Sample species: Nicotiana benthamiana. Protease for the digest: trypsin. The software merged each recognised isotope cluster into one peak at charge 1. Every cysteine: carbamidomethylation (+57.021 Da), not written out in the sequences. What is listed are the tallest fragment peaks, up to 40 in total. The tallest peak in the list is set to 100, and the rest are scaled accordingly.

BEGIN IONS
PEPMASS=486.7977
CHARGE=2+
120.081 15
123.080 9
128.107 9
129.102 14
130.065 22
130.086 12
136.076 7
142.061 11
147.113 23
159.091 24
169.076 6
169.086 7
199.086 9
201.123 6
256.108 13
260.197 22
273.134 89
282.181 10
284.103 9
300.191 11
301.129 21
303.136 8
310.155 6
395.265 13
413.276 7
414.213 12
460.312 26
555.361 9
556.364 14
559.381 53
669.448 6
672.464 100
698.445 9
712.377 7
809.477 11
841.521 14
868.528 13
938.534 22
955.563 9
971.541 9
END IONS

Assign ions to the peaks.
129.102 = y1-H2O, 130.086 = y1-NH3, 147.113 = y1, 159.091 = imm. W, 201.123 = SI internal, 260.197 = y2, 273.134 = a2, 282.181 = LVS-H2O internal, 284.103 = b2-NH3, 300.191 = LVS internal, 301.129 = b2, 413.276 = LVSI internal, 414.213 = b3, 460.312 = y4, 559.381 = y5, 672.464 = y6, 841.521 = y7-NH3

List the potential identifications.
NWLVSIIK
Probability correct: 99%

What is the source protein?
Uncharacterized protein LOC104217215 isoform X1 (LOC104217215, A0A1U7VCF8, Nicotiana sylvestris), residues 410 to 417 (not unique: other genes encoding it, 2).

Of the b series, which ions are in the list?
b2 and b3.

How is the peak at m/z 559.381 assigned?
Peak m/z 559.381 -> y5: the last 5 residues (VSIIK), charge 1+.